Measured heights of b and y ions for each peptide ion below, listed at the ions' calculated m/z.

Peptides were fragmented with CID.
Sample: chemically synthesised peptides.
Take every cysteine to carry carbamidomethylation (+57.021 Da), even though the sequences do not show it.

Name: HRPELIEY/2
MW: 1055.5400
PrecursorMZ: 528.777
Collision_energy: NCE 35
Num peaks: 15
182.081 180 y1
294.167 150 b2
311.124 100 y2
317.177 40 b5++
373.719 140 b6++
391.220 30 b3
424.208 150 y3
438.240 999 b7++
520.263 320 b4
537.292 10 y4
633.347 160 b5
666.334 10 y5
746.431 599 b6
763.387 110 y6
875.473 240 b7

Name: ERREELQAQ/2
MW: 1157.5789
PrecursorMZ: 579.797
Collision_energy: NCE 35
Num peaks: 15
218.114 50 y2
346.172 20 y3
350.672 20 b5++
407.214 30 b6++
442.252 90 b3
459.256 30 y4
471.244 150 b7++
506.762 320 b8++
515.275 639 y8++
571.295 999 b4
700.337 40 b5
717.341 30 y6
813.421 10 b6
873.442 20 y7
1012.517 80 b8

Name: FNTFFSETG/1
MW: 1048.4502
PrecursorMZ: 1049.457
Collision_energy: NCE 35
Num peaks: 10
363.166 31 b3
510.235 108 b4
540.230 169 y5
657.303 369 b5
687.298 123 y6
744.335 169 b6
788.346 169 y7
873.378 830 b7
902.389 31 y8
974.425 999 b8

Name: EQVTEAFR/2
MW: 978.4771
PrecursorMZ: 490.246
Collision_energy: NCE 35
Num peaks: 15
175.119 109 y1
258.108 73 b2
261.637 36 y4++
312.161 36 y5++
322.187 654 y2
357.177 54 b3
361.695 200 y6++
393.224 963 y3
425.725 18 y7++
458.225 363 b4
522.267 563 y4
623.315 999 y5
722.383 381 y6
805.373 36 b7
850.442 36 y7

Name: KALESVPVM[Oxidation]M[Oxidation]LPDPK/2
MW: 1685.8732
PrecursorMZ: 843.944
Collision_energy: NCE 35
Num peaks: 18
244.166 128 y2
442.266 26 b4
456.245 51 y4
529.298 13 b5
530.264 13 y9++
569.329 26 y5
628.366 346 b6
716.365 13 y6
744.378 13 y13++
779.896 51 y14++
824.488 26 b8
863.400 13 y7
1059.521 577 y9
1158.590 51 y10
1231.642 77 b11
1245.622 77 y11
1374.664 26 y12
1443.722 999 b13